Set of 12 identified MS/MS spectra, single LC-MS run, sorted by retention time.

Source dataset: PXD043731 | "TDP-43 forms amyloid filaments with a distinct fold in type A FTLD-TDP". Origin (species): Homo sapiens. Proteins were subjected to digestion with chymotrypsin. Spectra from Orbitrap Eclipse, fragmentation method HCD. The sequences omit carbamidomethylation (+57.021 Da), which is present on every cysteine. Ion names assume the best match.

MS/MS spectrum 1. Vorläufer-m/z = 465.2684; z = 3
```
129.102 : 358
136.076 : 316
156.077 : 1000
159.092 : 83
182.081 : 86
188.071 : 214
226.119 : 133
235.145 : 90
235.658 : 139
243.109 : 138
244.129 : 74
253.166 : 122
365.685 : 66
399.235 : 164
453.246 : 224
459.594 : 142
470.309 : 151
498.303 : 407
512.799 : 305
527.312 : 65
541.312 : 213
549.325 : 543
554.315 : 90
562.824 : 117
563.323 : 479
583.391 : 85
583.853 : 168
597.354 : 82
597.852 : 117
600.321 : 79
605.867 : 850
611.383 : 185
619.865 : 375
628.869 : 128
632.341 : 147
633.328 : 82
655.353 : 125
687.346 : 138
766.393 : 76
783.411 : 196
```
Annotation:
y1 +H 156.077
y5 655.353
y6 +Q 783.411
b3 +IRE 399.235
b4 +V 498.303
b5 +I 611.383
b8 2+ +QER 512.799
b9 2+ +T 563.323
b10 2+ +I 619.865
y10-NH3 2+ 632.341
b2-NH3 253.166
b9-H2O 2+ 554.315
a4 470.309
a5 583.391
precursor-NH3 3+ 459.594
Candidate peptides:
  IREVIQERTIH: high, 90%
Modifications: none
Formula: C60H104N20O18
Backbone bonds with an ion: 7 of 10

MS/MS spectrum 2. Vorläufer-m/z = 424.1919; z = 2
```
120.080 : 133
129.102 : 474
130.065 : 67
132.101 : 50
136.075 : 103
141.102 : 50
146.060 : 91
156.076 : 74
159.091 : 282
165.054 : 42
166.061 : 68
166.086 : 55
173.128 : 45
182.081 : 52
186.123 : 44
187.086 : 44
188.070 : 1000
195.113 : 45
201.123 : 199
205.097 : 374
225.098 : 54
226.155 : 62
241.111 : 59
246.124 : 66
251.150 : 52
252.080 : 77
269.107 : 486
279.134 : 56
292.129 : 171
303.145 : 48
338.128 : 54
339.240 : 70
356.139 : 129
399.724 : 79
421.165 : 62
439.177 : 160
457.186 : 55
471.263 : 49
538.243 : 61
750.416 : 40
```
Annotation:
y1 +W 205.097
y2 +S 292.129
b2 +MH 269.107
b3 +S 356.139
b4 +T 457.186
y1-H2O 187.086
b3-H2O 338.128
b4-H2O 439.177
b5-H2O 538.243
a2 241.111
immonium W 159.091
Candidate peptides:
  MHSTVSW: high, 90%
Modifications: none
Formula: C37H54N10O11S
Backbone bonds with an ion: 5 of 6

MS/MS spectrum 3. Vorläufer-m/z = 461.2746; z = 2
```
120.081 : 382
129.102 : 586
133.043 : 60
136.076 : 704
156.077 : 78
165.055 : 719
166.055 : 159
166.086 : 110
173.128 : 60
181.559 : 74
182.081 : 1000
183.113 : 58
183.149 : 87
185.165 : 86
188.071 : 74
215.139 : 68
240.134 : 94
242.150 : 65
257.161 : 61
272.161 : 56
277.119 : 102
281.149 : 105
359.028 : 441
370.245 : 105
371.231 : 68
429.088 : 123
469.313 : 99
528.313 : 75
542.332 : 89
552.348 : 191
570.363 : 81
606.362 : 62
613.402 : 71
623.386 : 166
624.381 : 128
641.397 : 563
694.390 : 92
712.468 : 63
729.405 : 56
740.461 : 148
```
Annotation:
y1 +Y 182.081
y2 +V 281.149
b2 +KQ 257.161
b3 +I 370.245
b4 +V 469.313
b5 +T 570.363
b6 +A 641.397
b7 +V 740.461
b2-NH3 240.134
b5-H2O 552.348
b6-H2O 623.386
a6 613.402
a7 712.468
int. QI 242.150
int. VTA 272.161
int. VTAV 371.231
immonium Y 136.076
Candidate peptides:
  KQIVTAVY: very high, 99%
Modifications: none
Formula: C43H72N10O12
Backbone bonds with an ion: 6 of 7

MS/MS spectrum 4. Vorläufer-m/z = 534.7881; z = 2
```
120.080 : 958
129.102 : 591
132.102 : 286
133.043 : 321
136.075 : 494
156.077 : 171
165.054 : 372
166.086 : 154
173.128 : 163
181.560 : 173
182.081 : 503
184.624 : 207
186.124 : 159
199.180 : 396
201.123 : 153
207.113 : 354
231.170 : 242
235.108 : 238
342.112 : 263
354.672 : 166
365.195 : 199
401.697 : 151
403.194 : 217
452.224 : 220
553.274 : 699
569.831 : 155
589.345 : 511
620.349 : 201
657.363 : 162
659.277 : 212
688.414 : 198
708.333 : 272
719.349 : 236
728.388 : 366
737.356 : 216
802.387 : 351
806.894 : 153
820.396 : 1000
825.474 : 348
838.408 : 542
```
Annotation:
y1 +L 132.102
y2 +V 231.170
b4 365.195
b5 +S 452.224
b6 +T 553.274
b8 +PS 737.356
b9 +T 838.408
b8-H2O 719.349
b9-H2O 820.396
Candidate peptides:
  GGIHSTPSTVL: very high, 98%
Modifications: none
Formula: C46H77N13O16
Backbone bonds with an ion: 6 of 10

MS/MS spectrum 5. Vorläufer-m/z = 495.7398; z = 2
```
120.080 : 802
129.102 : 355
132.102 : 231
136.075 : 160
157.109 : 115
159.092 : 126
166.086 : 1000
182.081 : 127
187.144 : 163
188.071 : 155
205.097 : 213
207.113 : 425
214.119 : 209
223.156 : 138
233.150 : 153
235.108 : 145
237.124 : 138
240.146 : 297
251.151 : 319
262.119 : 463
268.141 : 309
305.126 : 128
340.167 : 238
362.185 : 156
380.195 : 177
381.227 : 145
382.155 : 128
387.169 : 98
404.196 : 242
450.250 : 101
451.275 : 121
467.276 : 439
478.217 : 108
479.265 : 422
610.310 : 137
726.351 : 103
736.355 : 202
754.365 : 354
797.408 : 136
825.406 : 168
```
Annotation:
y1 +F 166.086
y2 +A 237.124
b2 +HL 251.151
b3 +E 380.195
b4 +V 479.265
b5 +M 610.310
b7 +SG 754.365
b8 +A 825.406
b3-H2O 362.185
b6-H2O 2+ 340.167
b7-H2O 736.355
b8-H2O 2+ 404.196
a2 223.156
a8 797.408
immonium F 120.080
Candidate peptides:
  HLEVMSGAF: high, 95%
Modifications: none
Formula: C44H67N11O13S
Backbone bonds with an ion: 6 of 8

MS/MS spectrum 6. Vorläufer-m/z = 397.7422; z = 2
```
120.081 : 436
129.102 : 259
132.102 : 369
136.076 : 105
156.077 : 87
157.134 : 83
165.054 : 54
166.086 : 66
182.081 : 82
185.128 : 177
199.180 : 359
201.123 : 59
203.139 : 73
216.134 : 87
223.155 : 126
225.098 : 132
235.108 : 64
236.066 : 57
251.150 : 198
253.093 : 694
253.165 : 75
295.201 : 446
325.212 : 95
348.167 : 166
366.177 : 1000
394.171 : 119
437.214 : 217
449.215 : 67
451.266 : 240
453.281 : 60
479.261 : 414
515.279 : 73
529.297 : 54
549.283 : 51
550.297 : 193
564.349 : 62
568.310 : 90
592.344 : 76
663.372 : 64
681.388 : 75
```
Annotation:
y1 +L 132.102
y2 +A 203.139
y6 681.388
b2 +IH 251.150
b3 +D 366.177
b4 +I 479.261
b5 +L 592.344
y2-H2O 185.128
b3-H2O 348.167
a2 223.155
a4 451.266
a5 564.349
Candidate peptides:
  IHDILAL: high, 90%
Modifications: none
Formula: C37H63N9O10
Backbone bonds with an ion: 6 of 6

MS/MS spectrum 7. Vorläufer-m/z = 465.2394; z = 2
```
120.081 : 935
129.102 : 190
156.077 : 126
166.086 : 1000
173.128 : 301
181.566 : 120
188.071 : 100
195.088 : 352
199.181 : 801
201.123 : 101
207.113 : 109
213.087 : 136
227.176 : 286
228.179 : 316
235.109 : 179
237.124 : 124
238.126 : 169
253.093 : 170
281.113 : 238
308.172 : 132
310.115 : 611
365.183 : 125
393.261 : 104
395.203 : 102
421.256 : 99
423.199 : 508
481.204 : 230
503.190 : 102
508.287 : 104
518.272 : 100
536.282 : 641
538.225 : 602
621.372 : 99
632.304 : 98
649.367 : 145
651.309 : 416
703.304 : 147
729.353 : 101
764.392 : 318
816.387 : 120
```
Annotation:
y1 +F 166.086
y2 +D 281.113
y6 703.304
y7 +L 816.387
b2 +LL 227.176
b4 +GH 421.256
b5 +D 536.282
b6 +I 649.367
b7 +D 764.392
b5-H2O 518.272
a2 199.181
a4 393.261
a5 508.287
a6 621.372
int. GH 195.088
int. HD 253.093
int. LGH 308.172
int. GHD 310.115
int. LGHD 423.199
int. HDID 481.204
immonium F 120.081
Candidate peptides:
  LLGHDIDF: high, 95%
Modifications: none
Formula: C43H64N10O13
Backbone bonds with an ion: 6 of 7

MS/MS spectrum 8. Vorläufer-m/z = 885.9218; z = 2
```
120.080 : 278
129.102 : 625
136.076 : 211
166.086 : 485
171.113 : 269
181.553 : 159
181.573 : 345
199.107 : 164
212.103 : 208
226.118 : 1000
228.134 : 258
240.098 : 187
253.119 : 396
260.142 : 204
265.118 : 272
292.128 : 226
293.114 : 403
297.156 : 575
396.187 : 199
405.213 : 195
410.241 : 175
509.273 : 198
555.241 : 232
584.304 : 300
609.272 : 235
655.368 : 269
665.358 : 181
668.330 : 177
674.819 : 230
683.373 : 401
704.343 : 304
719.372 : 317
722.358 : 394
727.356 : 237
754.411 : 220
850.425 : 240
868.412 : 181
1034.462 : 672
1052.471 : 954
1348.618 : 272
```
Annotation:
y1 +F 166.086
y2 +S 253.119
y7 719.372
b2 +EY 293.114
b5 +MKG 609.272
b6 +I 722.358
b7 +Q 850.425
b9 +SD 1052.471
b12 +PQA 1348.618
b12 2+ 674.819
y3-H2O 292.128
y4-H2O 405.213
b6-H2O 704.343
b9-H2O 1034.462
a2 265.118
int. GI 171.113
int. PQ 226.118
int. MK 260.142
int. PQA 297.156
int. PQAL 410.241
immonium F 120.080
immonium Y 136.076
Candidate peptides:
  EYMKGIQSDPQALGSF: very high, 99%
Modifications: none
Formula: C78H119N19O26S
Backbone bonds with an ion: 8 of 15

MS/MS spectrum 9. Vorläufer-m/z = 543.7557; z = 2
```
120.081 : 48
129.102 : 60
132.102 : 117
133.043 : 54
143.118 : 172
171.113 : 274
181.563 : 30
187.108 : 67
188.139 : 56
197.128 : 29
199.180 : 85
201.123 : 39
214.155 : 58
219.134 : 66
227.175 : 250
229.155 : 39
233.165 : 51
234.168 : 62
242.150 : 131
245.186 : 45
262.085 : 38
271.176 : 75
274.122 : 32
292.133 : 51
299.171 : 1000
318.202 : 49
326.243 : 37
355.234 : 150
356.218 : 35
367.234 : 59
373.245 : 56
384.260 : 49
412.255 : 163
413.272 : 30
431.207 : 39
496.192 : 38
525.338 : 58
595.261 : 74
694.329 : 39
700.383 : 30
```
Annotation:
y1 +L 132.102
y2 +C 292.133
b4 496.192
b5 +V 595.261
b6 +V 694.329
y2-H2O 274.122
immonium C(cam) 133.043
Candidate peptides:
  GHWDVVTCL: high, 90%
Modifications: only the fixed ones
Formula: C48H71N13O14S
Backbone bonds with an ion: 5 of 8

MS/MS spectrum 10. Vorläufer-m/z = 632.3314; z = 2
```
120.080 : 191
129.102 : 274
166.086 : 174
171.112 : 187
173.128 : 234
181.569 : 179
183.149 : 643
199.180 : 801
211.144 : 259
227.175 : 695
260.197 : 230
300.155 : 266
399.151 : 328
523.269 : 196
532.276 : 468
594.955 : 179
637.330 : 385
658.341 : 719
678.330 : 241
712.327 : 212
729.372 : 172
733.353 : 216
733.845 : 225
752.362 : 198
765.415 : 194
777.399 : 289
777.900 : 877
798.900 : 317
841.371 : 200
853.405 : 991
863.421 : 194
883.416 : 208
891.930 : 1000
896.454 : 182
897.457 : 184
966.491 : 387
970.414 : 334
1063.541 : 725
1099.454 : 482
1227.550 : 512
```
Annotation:
y1 +F 166.086
y5 637.330
y6 +D 752.362
y7 +T 853.405
y8 +L 966.491
y9 +P 1063.541
y9 2+ 532.276
y9-H2O 2+ 523.269
a2 173.128
immonium F 120.080
Candidate peptides:
  VTPLTDLRSDF: very high, 99%
Modifications: none
Formula: C56H90N14O19
Backbone bonds with an ion: 6 of 10
Probably co-isolated: LGELQKKEEEMRQMF/3 at m/z 632.65, with b2 171.112, b3 300.155, y5 712.327, y6 841.371, y7 970.414, y8 1099.454, y9 1227.550

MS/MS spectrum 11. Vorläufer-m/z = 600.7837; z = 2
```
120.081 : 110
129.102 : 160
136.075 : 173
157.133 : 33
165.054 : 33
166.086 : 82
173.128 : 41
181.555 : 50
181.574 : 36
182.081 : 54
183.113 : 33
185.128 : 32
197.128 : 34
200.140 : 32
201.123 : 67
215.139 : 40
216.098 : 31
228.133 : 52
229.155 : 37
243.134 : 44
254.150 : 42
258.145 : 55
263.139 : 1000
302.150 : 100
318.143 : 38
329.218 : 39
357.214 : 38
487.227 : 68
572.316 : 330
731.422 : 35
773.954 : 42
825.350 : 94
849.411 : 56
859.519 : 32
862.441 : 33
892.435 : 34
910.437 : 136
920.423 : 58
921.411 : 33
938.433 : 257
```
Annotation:
y1 +F 166.086
y2 +P 263.139
b7 825.350
b8 +L 938.433
b8-H2O 920.423
b8-NH3 921.411
a8 910.437
immonium F 120.081
immonium Y 136.075
Candidate peptides:
  KTDMYEGLPF: high, 90%
Modifications: none
Formula: C55H81N11O17S
Backbone bonds with an ion: 3 of 9

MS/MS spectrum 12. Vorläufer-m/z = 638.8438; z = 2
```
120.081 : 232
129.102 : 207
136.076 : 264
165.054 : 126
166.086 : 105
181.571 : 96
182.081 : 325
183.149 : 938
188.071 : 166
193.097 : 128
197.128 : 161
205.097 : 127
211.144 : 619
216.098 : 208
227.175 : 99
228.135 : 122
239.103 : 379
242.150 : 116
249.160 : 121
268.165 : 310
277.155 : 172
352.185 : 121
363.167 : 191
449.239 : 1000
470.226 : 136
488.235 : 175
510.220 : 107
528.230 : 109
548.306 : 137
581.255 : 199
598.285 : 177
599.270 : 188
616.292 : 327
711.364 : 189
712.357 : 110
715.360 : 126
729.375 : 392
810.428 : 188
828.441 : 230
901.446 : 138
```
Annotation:
y1 +Y 182.081
y2 +G 239.103
y3 +I 352.185
y4 +P 449.239
y5 +V 548.306
b2 +QL 242.150
b6 616.292
b7 +I 729.375
b8 +V 828.441
b5-NH3 528.230
b6-H2O 598.285
b6-NH3 599.270
b7-H2O 711.364
b7-NH3 712.357
b8-H2O 810.428
int. PI-CO 183.149
int. VP 197.128
int. PI 211.144
int. PIG 268.165
immonium Y 136.076
Candidate peptides:
  QLSDTAIVPIGY: very high, 99%
Modifications: none
Formula: C58H93N13O19
Backbone bonds with an ion: 7 of 11